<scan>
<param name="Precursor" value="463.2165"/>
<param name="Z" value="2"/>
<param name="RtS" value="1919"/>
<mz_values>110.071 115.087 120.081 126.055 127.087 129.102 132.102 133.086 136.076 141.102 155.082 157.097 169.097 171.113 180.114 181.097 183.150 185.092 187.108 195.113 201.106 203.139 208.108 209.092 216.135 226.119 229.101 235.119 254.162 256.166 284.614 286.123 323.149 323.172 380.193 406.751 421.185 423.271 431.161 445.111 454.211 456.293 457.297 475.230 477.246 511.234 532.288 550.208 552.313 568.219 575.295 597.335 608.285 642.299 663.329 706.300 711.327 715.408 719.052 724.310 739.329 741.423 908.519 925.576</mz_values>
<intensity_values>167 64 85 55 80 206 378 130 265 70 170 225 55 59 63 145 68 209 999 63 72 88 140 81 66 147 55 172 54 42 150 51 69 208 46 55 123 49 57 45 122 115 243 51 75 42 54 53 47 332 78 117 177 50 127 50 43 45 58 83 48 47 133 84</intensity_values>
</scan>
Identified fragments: y2 187.108 | b2 229.101 | b4 454.211 | b6 608.285 | b7 739.329 | y2-H2O 169.097 | a2 201.106 | a7 711.327
First choice: MPPQPGMPA [98%]
PTMs: none
Calculated mass: 924.4197 Da
Precursor mass error: -1.4 ppm
Explained intensity: 21%
Cleavages seen: 4 of 8
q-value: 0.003
From protein: Protein shisa-5 (SHISA5, Q8N114)
Organism: Homo sapiens
Precursor neutral mass: 924.418 Da

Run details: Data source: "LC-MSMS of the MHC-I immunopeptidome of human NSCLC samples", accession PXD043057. Species: Homo sapiens. Recorded for this sample: material: lung tumor tissue; clinical group: non-small cell lung carcinoma; extract: MHC class I immunoprecipitation (W6/32), eluted peptides. These are peptides measured without any protease digest. Instrument of acquisition: orbitrap.